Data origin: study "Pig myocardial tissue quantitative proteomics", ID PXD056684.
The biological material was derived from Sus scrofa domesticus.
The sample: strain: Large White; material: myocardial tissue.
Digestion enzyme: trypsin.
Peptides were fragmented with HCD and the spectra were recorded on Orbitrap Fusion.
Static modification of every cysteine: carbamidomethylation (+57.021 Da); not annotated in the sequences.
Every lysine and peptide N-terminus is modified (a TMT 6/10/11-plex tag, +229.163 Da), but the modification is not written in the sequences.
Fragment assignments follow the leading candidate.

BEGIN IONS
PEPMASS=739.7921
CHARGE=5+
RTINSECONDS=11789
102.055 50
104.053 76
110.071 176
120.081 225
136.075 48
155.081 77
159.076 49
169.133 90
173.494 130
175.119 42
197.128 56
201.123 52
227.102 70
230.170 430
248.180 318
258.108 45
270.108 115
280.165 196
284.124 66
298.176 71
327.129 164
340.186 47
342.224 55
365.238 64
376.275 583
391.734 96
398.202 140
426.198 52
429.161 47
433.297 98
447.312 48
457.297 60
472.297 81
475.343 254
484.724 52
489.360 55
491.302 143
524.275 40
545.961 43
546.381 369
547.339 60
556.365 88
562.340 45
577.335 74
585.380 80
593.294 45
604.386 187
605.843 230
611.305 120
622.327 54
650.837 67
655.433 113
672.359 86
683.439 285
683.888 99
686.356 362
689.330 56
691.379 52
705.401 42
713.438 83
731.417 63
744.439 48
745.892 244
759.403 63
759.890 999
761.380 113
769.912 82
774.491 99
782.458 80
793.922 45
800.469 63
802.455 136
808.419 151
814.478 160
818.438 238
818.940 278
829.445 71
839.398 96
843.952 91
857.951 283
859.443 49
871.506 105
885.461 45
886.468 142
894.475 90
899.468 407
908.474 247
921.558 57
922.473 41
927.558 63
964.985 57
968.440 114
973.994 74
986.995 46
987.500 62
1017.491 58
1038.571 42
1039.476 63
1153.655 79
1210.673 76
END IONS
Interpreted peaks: 376.275 -> y1 +K | 475.343 -> y2 +V | 546.381 -> y3 +A | 683.439 -> y4 +H | 342.224 -> y4++ | 814.478 -> y5 +M | 927.558 -> y6 +L | 1153.655 -> y8 +PE | 577.335 -> y8++ | 1210.673 -> y9 +G | 605.843 -> y9++ | 683.888 -> y11++ +GV | 769.912 -> y13++ +GD | 818.438 -> y14++ +P | 545.961 -> y14+++ | 859.443 -> b6 | 622.327 -> b9++ +RVE | 650.837 -> b10++ +G | 686.356 -> b11++ +A | 759.890 -> b12++ +F | 808.419 -> b13++ +P | 857.951 -> b14++ +V | 908.474 -> b15++ +T | 973.994 -> b16++ +M | 899.468 -> b15-H2O++ | 964.985 -> b16-H2O++ | 155.081 -> internal PG | 169.133 -> internal PV-CO | 197.128 -> internal PV | 201.123 -> internal VT | 227.102 -> internal PE | 258.108 -> internal EGA | 270.108 -> internal PGD | 280.165 -> internal PVT-H2O | 284.124 -> internal GPE | 298.176 -> internal PVT | 327.129 -> internal PGDG | 340.186 -> internal PEL | 426.198 -> internal PGDGV | 102.055 -> immonium E | 104.053 -> immonium M | 110.071 -> immonium H | 120.081 -> immonium F | 230.170 -> intact tag | 818.940 -> y14++ isotope
Candidate peptides:
1) SQAEDVRVEGAFPVTMLPGDGVGPELMHAVK: 0.99
Molecular formula: C157[13C]8H266N40[15N]2O49S2 | Calculated mass: 3693.9264 Da | Error: -0.6 ppm | Intensity explained: 63% | Order taken from the database: S1-V6, R7-E9, G19-D20, G21-V22, P24-E25
Probable second peptide in the scan: YMSPMEAQEFGILDK (3+), giving 491.302 -> y2 | 524.275 -> b2 | 604.386 -> y3 | 611.305 -> b3 | 774.491 -> y5 | 839.398 -> b5 | 921.558 -> y6 | 968.440 -> b6 | 1039.476 -> b7